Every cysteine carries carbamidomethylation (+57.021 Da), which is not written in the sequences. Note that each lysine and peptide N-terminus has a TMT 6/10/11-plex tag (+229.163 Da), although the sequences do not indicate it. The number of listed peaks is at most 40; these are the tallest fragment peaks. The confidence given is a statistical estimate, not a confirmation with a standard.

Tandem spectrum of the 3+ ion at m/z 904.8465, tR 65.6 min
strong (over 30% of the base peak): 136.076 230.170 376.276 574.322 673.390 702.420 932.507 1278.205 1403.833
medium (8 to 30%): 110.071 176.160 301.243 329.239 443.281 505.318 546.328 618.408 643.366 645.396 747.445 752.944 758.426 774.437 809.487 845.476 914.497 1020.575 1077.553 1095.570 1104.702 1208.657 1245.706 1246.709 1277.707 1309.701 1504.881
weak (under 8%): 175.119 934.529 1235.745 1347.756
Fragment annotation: 376.28 y1; 505.32 y2; 618.41 y3; 747.45 y4; 1104.70 y5; 1235.75 y6; 1403.83 y8; 702.42 y8^2+; 1504.88 y9; 752.94 y9^2+; 809.49 y10^2+; 934.53 y12^2+; 1020.58 y14^2+; 329.24 b1; 443.28 b2; 574.32 b3; 673.39 b4; 774.44 b5; 845.48 b6; 932.51 b7; 1095.57 b8; 1208.66 b9; 1309.70 b10; 914.50 b7-H2O; 1077.55 b8-H2O; 301.24 a1; 546.33 a3; 645.40 a4; 136.08 immonium Y; 230.17 cleaved tag
Putative IDs:
1. VNMVTASYITPAMKELEK | 0.99
Modified residues: only the fixed ones; Chemical formula: C113[13C]12H209N24[15N]3O34S2; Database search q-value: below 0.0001; Taxon: Mus musculus; Neutral mass: 2711.518 Da; Order not shown by the fragments: P11-A12

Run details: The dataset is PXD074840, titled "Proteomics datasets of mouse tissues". The origin of the sample is Mus musculus. Conditions of this sample: strain: C57BL/6N; sex: male and female mixed in TMT set. Proteins were subjected to digestion with trypsin. The fragmentation method was HCD, and the measurements were made on Orbitrap Exploris 240.